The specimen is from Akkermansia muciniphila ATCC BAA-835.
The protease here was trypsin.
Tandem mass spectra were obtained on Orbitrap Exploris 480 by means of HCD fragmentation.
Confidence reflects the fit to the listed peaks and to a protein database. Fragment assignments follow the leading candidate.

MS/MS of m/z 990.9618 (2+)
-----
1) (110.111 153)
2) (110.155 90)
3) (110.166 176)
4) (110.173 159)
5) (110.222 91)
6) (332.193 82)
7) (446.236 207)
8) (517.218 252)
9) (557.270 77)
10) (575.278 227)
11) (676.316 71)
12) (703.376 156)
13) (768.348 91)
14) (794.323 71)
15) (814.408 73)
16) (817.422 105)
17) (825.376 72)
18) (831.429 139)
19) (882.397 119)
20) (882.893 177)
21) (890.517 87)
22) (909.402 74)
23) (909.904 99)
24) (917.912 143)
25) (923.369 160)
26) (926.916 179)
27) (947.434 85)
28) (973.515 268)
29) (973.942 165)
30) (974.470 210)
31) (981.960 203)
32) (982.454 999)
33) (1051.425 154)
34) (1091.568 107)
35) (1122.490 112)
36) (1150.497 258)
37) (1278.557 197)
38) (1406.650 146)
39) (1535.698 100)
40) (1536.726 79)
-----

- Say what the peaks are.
  332.193: y3
446.236: y4
517.218: b4
557.270: y5-H2O
575.278: y5
703.376: y6
768.348: b12²⁺
794.323: b6
814.408: y7-NH3
825.376: b13²⁺
831.429: y7
882.397: b14²⁺
882.893: b14²⁺ iso1
909.402: b15-NH3²⁺
909.904: b15-NH3²⁺ iso1
917.912: b15²⁺
923.369: b7
981.960: precursor-H2O²⁺
982.454: precursor-NH3²⁺
1051.425: b8
1150.497: b9
1278.557: b10
1406.650: b11
1535.698: b12

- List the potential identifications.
  MRNDYNEQVQKENNAK (near certain)

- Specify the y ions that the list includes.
  y3, y4, y5, y6 and y7.

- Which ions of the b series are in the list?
  b4, b6, b7, b8, b9, b10, b11, b12, b13, b14 and b15.

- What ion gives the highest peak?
  For m/z 982.454, the assignment is precursor-NH3²⁺: the whole peptide after loss of ammonia.

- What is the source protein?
  Serine/threonine protein kinase (Amuc_0196, B2UM91), residues 318 to 333.